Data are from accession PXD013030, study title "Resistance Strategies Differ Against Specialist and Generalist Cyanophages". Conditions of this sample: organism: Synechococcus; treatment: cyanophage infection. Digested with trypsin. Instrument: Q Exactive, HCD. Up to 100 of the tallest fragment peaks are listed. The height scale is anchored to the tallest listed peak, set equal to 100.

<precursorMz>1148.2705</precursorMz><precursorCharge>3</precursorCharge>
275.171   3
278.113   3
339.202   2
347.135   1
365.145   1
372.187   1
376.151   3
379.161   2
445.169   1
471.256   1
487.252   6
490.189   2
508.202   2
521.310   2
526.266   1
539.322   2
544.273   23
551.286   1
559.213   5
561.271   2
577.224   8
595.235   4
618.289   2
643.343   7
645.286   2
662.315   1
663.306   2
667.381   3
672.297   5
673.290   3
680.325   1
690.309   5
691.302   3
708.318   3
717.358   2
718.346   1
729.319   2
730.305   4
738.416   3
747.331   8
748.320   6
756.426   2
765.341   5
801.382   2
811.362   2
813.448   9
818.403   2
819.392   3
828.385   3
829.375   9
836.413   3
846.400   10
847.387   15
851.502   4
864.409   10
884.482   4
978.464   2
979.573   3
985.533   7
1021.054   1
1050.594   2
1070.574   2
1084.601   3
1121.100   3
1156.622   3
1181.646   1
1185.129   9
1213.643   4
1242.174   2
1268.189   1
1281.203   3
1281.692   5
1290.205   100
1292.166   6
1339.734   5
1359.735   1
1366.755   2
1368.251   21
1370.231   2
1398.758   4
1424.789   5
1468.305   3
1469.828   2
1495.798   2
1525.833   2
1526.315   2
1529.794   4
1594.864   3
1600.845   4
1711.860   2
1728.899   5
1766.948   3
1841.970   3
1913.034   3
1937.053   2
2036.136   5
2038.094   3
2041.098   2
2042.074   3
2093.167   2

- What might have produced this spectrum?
  ETYNSLGVPIGATVQAIQAMK(cam)EVTAGLVGPDAGK [probable]

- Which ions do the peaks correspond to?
  - y3, 275.171
- int. YN, 278.113
- int. PIGA, 339.202
- int. YNS-H2O, 347.135
- int. YNS, 365.145
- y4-H2O, 372.187
- b3-H2O, 376.151
- int. TYN, 379.161
- y5, 487.252
- b4-H2O, 490.189
- b4, 508.202
- y6-H2O, 526.266
- int. PIGATV, 539.322
- y6, 544.273
- b5-H2O, 577.224
- b5, 595.235
- y7, 643.343
- a6, 680.325
- b6-H2O, 690.309
- b6-NH3, 691.302
- b6, 708.318
- y8-H2O, 738.416
- b7-H2O, 747.331
- b7-NH3, 748.320
- y8, 756.426
- b7, 765.341
- y9, 813.448
- a8, 836.413
- b8-H2O, 846.400
- b8-NH3, 847.387
- b8, 864.409
- y10, 884.482
- y11, 985.533
- y20^2, 1021.054
- y21^2, 1070.574
- y12, 1084.601
- y22^2, 1121.100
- y23^2, 1156.622
- y24^2, 1185.129
- y13, 1213.643
- y26-H2O^2, 1281.203
- y26-NH3^2, 1281.692
- y26^2, 1290.205
- y27^2, 1339.734
- y28-NH3^2, 1359.735
- y28^2, 1368.251
- y14, 1398.758
- y29^2, 1424.789
- y30^2, 1468.305
- y15, 1529.794
- y16, 1600.845
- y17-NH3, 1711.860
- y17, 1728.899
- y18, 1841.970
- y19, 1913.034
- y20, 2041.098

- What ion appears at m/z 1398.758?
  m/z 1398.758 represents y14, namely the last 14 residues (KEVTAGLVGPDAGK), charge 1+.

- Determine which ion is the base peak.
  At m/z 1290.205: y26^2, corresponding to the last 26 residues (PIGATVQAIQAMKEVTAGLVGPDAGK), charge 2+.